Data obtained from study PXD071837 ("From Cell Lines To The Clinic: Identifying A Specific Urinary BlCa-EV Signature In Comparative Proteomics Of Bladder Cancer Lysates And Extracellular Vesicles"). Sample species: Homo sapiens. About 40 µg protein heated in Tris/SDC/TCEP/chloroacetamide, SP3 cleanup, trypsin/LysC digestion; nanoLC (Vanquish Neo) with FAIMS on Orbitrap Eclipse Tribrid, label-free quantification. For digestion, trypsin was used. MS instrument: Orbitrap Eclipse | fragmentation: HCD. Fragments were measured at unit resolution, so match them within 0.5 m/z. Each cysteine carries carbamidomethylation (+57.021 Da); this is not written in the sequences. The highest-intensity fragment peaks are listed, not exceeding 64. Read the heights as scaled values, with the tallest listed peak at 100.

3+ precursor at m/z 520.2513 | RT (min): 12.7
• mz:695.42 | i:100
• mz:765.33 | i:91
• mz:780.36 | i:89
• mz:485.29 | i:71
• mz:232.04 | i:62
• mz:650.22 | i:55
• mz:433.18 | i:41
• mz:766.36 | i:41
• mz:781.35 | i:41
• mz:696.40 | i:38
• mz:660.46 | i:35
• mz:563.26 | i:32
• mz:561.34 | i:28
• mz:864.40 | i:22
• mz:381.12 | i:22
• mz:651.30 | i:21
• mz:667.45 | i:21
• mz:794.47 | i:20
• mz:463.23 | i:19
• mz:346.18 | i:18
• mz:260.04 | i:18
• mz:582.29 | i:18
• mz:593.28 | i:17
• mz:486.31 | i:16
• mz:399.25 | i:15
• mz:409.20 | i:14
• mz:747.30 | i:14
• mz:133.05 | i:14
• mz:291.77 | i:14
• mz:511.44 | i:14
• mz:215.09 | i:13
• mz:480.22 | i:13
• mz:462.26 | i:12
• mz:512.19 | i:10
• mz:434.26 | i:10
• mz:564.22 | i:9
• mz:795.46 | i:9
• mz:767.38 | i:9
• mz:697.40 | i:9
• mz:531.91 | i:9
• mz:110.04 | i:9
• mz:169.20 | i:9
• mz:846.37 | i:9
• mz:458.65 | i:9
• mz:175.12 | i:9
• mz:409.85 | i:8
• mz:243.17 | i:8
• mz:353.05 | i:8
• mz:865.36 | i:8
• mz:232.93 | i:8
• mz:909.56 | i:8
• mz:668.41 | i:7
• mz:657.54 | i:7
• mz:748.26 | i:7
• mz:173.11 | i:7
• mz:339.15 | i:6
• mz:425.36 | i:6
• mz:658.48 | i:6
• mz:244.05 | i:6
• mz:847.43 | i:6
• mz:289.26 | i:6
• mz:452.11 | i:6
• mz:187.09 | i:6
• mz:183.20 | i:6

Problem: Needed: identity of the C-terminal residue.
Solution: Arginine, written R.

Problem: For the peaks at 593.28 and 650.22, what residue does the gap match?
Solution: They sit 56.94 apart, and that matches glycine (G) (residue mass 57.02).

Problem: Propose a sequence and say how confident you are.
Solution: RAQEPLVDGCSGGGR
Match confidence: 0.99

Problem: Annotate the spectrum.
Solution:
695.42  b6
765.33  y8
485.29  b4
232.04  y2
650.22  y7
433.18  y5
766.36  y8 13C
696.40  b6 13C
864.40  y9
651.30  y7 13C
794.47  b7
346.18  y4
582.29  b5
593.28  y6
486.31  b4 13C
747.30  y8-H2O
291.77  b5^2+
215.09  y2-NH3
434.26  y5 13C
795.46  b7 13C
846.37  y9-H2O
175.12  y1
243.17  b4^2+
865.36  y9 13C
909.56  b8
657.54  y13-H2O^2+
339.15  b3-NH3
847.43  y9-H2O 13C
289.26  y3

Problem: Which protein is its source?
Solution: Endoplasmic reticulum metallopeptidase 1 (ERMP1, Q7Z2K6), residues 34 to 48.

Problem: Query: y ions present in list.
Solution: y1, y2, y3, y4, y5, y6, y7, y8 and y9.

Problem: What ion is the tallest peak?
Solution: Ion b6 is the peak at m/z 695.42: the first 6 residues (RAQEPL), charge 1+.